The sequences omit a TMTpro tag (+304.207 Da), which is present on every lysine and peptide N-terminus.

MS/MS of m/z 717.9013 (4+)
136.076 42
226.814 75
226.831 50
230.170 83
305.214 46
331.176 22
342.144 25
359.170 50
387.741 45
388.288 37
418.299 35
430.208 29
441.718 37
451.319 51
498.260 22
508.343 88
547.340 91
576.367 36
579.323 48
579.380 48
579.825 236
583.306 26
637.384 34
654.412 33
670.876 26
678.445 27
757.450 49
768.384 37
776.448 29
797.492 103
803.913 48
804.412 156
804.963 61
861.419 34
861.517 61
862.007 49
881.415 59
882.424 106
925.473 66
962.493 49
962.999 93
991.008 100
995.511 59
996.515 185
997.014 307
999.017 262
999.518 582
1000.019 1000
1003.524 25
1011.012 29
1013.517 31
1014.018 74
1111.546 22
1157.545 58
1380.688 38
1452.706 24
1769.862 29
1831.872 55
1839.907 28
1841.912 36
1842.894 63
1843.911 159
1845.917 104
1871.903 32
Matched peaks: 451.32 (y1 +K), 508.34 (y2 +G), 637.38 (y3 +E), 576.37 (b3 +VTA), 654.41 (b7(2+)), 776.45 (b9(2+) +ED), 804.96 (b10(2+) +G), 136.08 (immonium Y), 305.21 (cleaved tag)
Suggested sequence: VTAVEAKEDGIYVTM(ox)EGK - 90%
Chemical formula: C108[13C]21H213N23[15N]6O40S | Calculated mass: 2867.5772 Da | Precursor error: -0.4 ppm | Share of listed intensity explained: 7% | Bonds covered: 7 of 17 | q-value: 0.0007 | Observed mass: 2867.576 Da | Order not shown by the fragments: V1-A3, V4-K7, E8-D9, I11-M15

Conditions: Protease used: trypsin. The mass spectrometer was Orbitrap Fusion Lumos.